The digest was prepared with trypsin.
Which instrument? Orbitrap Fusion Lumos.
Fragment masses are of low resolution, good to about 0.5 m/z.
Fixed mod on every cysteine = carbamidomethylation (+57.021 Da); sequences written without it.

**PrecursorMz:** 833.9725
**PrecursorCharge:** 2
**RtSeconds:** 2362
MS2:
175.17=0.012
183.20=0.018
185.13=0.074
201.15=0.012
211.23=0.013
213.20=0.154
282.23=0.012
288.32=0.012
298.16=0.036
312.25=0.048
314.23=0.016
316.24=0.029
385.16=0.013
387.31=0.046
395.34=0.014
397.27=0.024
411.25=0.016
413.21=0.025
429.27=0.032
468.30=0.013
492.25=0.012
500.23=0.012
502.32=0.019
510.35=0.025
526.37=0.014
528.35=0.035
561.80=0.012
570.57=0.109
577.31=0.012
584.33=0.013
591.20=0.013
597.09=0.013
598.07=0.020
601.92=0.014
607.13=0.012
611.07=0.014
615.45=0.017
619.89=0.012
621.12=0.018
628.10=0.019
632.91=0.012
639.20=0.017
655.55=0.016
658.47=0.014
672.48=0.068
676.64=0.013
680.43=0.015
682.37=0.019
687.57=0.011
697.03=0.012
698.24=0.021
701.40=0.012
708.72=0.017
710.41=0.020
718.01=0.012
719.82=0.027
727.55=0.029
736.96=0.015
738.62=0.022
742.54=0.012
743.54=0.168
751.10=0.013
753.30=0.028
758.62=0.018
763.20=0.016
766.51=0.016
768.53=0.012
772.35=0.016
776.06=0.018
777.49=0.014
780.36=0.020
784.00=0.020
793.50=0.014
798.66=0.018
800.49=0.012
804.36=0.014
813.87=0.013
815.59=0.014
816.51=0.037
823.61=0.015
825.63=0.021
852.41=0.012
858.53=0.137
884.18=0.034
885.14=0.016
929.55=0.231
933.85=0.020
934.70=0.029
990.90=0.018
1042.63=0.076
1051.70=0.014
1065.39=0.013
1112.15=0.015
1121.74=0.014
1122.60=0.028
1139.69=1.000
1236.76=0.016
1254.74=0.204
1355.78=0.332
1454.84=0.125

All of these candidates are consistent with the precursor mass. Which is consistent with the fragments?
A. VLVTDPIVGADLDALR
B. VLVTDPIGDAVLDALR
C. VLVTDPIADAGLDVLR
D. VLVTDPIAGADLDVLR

Candidate C, VLVTDPIADAGLDVLR.

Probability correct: 99%
Ions assigned: 387.31 = y3, 672.48 = y6, 743.54 = y7, 858.53 = y8, 929.55 = y9, 1042.63 = y10, 1139.69 = y11, 570.57 = y11++, 1254.74 = y12, 1355.78 = y13, 1454.84 = y14, 213.20 = b2, 312.25 = b3, 413.21 = b4, 528.35 = b5, 738.62 = b7, 1122.60 = y11-NH3, 510.35 = b5-H2O, 185.13 = a2, 710.41 = a7